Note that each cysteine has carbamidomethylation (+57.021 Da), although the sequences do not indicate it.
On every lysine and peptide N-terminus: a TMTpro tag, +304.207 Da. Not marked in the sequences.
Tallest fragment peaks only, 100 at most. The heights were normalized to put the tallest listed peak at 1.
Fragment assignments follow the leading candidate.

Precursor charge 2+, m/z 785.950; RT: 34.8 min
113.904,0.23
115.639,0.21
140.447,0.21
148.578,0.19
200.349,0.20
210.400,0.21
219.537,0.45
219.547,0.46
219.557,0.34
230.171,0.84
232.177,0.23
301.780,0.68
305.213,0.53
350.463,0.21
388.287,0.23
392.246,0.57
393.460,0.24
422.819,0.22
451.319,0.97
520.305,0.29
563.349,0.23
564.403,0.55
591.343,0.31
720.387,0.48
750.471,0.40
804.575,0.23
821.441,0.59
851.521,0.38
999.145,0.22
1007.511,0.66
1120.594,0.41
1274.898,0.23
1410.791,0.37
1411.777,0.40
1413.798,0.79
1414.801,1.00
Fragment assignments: 305.213 -> whole tag, 392.246 -> b1, 451.319 -> y1, 520.305 -> b2, 563.349 -> a3, 564.403 -> y2, 591.343 -> b3, 720.387 -> b4, 750.471 -> y4, 821.441 -> b5, 851.521 -> y5, 1007.511 -> b7, 1120.594 -> b8
Peptide matches:
#1 SQAETGEIK: high, 99%
PTMs: only the fixed ones
Chemical formula: C55[13C]14H117N13[15N]4O23
Theoretical neutral mass: 1569.8859 Da
Matched intensity: 43%
From protein: Ribulose bisphosphate carboxylase large chain (rbcL, O03042)

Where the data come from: Sample organism: Arabidopsis thaliana. Sample details: material: seedlings; medium: MS solid medium. enzyme=trypsin. Tandem mass spectra were obtained on Q Exactive HF by means of HCD fragmentation.